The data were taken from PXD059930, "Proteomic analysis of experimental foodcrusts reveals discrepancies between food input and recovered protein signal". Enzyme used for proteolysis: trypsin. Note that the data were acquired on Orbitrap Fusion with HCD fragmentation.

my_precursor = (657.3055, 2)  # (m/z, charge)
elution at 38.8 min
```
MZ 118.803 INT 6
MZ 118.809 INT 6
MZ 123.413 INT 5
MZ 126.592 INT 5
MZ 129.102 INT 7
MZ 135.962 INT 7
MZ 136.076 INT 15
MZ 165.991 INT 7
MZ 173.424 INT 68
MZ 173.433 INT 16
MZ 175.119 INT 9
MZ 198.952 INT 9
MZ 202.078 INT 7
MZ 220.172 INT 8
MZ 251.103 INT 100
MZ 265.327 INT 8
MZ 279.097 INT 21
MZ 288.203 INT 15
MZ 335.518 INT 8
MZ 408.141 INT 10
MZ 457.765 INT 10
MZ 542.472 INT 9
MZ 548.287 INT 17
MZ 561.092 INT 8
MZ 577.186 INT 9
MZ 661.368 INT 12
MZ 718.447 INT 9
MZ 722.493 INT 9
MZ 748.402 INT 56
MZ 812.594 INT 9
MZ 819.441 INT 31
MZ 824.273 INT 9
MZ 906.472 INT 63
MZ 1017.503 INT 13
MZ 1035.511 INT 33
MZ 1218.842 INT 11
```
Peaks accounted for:
a2	251.103
y8	906.472
y6	748.402
y9	1035.511
y7	819.441
b2	279.097
y4	548.287
y2	288.203
immonium Y	136.076
y9-H2O	1017.503
y5	661.368
b3	408.141
y1	175.119
Top hit: DYESASLMEIR 99%
Modified residues: none | Error: -0.4 ppm | Backbone bonds with an ion: 8 of 10 | Measured neutral mass: 1312.596 Da